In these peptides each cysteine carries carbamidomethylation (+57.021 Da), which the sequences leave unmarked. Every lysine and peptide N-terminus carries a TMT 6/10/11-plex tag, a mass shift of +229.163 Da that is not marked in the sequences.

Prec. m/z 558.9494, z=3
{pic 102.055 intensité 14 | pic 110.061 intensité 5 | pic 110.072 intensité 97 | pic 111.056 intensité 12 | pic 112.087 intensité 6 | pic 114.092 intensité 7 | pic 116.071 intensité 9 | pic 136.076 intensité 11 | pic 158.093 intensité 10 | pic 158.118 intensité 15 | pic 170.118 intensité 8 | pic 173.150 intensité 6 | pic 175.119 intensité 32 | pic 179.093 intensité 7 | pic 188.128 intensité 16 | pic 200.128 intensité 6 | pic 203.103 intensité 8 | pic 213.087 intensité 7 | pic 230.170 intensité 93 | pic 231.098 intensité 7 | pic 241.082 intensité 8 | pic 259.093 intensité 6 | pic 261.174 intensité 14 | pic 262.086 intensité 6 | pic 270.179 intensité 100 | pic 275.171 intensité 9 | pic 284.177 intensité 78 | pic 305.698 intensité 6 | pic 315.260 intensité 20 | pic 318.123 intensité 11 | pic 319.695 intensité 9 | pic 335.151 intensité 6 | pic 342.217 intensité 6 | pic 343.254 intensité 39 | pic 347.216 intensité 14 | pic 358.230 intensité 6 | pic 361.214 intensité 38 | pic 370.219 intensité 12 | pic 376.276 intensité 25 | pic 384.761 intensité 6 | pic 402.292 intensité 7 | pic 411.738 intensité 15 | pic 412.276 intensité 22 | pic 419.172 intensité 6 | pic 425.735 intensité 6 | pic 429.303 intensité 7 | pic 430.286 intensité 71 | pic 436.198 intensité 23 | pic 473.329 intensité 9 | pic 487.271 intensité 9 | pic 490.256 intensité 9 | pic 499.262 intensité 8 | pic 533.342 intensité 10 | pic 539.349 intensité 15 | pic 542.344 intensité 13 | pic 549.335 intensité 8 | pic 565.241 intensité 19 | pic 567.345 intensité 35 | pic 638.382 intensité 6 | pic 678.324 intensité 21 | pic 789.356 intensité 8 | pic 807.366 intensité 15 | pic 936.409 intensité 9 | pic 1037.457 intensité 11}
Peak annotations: 175.119 [y1] | 335.151 [y2] | 436.198 [y3] | 565.241 [y4] | 678.324 [y5] | 807.366 [y6] | 936.409 [y7] | 1037.457 [y8] | 343.254 [b1] | 430.286 [b2] | 567.345 [b3] | 284.177 [b3++] | 638.382 [b4] | 319.695 [b4++] | 370.219 [b5++] | 499.262 [b7++] | 158.093 [y1-NH3] | 318.123 [y2-NH3] | 419.172 [y3-NH3] | 789.356 [y6-H2O] | 412.276 [b2-H2O] | 549.335 [b3-H2O] | 275.171 [b3-H2O++] | 361.214 [b5-H2O++] | 425.735 [b6-H2O++] | 490.256 [b7-H2O++] | 315.260 [a1] | 402.292 [a2] | 539.349 [a3] | 203.103 [internal TE-CO] | 213.087 [internal TE-H2O] | 231.098 [internal TE] | 241.082 [internal EE-H2O] | 259.093 [internal EE] | 262.086 [internal TC] | 102.055 [imm. E] | 110.072 [imm. H] | 112.087 [imm. R-NH3] | 230.170 [intact tag]
Rank 1: ISHATEELETCR (prob. 99%)
Mods: only the fixed ones
Theoretical neutral mass: 1673.8246 Da
Error: +1.1 ppm
Bond coverage: 11 of 11
Protein: Melanoma inhibitory activity protein 2 (Mia2, Q91ZV0)
Position in protein: 1016-1027
Measured neutral mass: 1673.826 Da

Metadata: Species sampled: Mus musculus. The proteins underwent trypsin digestion. Spectra were recorded on Q Exactive using HCD fragmentation.